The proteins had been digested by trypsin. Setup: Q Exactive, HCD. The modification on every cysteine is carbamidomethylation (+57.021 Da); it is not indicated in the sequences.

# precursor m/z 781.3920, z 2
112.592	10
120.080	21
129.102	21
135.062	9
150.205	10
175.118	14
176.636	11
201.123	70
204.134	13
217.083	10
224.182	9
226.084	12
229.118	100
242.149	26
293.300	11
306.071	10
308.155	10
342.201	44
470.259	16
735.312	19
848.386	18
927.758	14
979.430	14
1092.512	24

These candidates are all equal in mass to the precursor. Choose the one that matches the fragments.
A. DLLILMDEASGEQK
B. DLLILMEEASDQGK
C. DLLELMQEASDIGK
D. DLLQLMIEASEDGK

D, sequence DLLQLMIEASEDGK. Totals of matched b and y ions: 2 for A, 3 for B, 3 for C and 8 for D.

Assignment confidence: 99%
Assignments: y1-H2O at 129.102, a2 at 201.123, y2 at 204.134, int SE at 217.083, b2 at 229.118, int LQ at 242.149, b3 at 342.201, b4 at 470.259, y7 at 735.312, y8 at 848.386, y9 at 979.430, y10 at 1092.512